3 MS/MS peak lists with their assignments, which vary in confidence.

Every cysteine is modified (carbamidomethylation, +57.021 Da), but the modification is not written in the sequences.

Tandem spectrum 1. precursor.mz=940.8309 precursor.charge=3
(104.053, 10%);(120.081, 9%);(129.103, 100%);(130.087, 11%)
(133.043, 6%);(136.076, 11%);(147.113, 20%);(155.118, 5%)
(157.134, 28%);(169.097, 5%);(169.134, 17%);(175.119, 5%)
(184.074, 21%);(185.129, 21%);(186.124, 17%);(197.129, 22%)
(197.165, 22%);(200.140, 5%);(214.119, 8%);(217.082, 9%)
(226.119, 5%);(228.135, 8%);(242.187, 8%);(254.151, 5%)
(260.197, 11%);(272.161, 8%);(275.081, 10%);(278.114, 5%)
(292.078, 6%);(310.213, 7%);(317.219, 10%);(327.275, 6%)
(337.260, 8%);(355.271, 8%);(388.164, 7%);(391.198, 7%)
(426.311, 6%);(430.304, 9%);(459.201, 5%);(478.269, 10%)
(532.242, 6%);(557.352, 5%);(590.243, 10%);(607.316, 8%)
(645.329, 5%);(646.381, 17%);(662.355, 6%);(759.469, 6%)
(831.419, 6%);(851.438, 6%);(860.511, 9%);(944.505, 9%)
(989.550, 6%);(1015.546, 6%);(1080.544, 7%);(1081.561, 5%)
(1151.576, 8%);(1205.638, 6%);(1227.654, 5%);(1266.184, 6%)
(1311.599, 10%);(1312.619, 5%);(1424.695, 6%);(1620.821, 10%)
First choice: KIIAMCNIAGKPVICATQMLESMIK - confident
Modifications: only the fixed ones | Molecular formula: C121H214N32O34S5 | Error: +3.7 ppm | Cleavages seen: 17 of 24 | Protein's organism: Neurospora crassa
Annotation: {"104.053": "Imm-M", "129.103": "y1-H2O", "130.087": "y1-NH3", "133.043": "Imm-C(cam)", "147.113": "y1", "169.134": "b3-H2O^2", "242.187": "b2", "260.197": "y2", "310.213": "PVI internal", "327.275": "a3", "337.260": "b3-H2O", "355.271": "b3", "388.164": "CNI internal", "426.311": "b4", "459.201": "CNIA internal", "478.269": "y4", "557.352": "b5", "607.316": "y5", "831.419": "b7", "851.438": "y7", "944.505": "b8", "1015.546": "b9", "1080.544": "y9", "1151.576": "y10", "1311.599": "y11", "1424.695": "y12", "1620.821": "y14"}

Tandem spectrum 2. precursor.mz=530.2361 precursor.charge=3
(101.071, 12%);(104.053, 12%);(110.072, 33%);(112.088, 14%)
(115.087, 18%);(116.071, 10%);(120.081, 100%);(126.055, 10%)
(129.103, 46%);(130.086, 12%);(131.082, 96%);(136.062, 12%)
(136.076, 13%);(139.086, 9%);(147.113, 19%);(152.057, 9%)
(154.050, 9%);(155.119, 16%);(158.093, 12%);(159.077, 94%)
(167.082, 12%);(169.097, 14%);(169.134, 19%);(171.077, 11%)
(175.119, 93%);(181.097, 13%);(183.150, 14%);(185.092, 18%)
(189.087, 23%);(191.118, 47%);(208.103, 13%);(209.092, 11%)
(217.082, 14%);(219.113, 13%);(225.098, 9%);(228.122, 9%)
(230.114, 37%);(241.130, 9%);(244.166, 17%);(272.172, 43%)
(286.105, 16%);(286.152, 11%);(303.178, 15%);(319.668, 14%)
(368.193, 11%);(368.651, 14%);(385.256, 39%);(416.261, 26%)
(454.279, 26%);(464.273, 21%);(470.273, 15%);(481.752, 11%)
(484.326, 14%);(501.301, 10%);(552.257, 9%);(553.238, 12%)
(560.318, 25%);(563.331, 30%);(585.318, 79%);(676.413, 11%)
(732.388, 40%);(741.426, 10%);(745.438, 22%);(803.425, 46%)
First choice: no reliable match

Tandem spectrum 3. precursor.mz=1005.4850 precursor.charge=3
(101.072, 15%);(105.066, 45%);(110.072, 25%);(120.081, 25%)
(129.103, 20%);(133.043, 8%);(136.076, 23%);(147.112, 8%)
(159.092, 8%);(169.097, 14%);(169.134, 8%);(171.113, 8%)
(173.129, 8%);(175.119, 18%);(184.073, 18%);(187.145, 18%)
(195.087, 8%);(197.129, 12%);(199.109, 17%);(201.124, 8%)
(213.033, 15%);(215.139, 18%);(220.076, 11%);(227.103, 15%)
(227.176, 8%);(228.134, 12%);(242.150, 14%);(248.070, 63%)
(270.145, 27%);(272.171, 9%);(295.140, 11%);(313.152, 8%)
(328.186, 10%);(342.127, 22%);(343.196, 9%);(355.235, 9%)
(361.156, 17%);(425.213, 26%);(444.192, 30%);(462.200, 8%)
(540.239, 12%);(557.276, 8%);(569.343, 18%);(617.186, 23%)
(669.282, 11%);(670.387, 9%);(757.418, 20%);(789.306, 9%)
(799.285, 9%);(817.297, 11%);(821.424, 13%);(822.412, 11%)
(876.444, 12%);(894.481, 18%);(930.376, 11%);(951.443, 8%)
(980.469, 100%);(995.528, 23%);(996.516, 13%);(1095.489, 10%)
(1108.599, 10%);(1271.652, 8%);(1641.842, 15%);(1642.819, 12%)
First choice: SCLTIQLIQGHFLDEYDPTIEDSYR selected as M+1 - probable
Modifications: only the fixed ones | Molecular formula: C133H201N33O45S | Cleavages seen: 9 of 24
Annotation: {"101.072": "Imm-Q", "110.072": "Imm-H", "120.081": "Imm-F", "133.043": "Imm-C(cam)", "136.076": "Imm-Y", "175.119": "y1", "220.076": "a2", "248.070": "b2", "343.196": "TIQ internal", "355.235": "IQL internal", "361.156": "b3", "425.213": "y3", "444.192": "b4-H2O", "462.200": "b4", "540.239": "y4", "557.276": "b5-H2O", "669.282": "y5", "951.443": "b16-NH3^2", "980.469": "y8", "1095.489": "y9"}

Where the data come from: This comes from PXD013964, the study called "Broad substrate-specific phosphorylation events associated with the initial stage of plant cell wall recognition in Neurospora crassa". Organism of origin: Neurospora crassa. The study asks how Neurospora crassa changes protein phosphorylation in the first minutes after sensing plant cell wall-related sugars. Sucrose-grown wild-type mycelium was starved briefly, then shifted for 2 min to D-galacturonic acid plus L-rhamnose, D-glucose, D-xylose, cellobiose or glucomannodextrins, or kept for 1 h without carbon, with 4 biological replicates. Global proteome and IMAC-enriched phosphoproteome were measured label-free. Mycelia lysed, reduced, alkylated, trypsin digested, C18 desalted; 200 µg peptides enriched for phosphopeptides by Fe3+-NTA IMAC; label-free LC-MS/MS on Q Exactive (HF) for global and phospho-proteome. Protease: trypsin.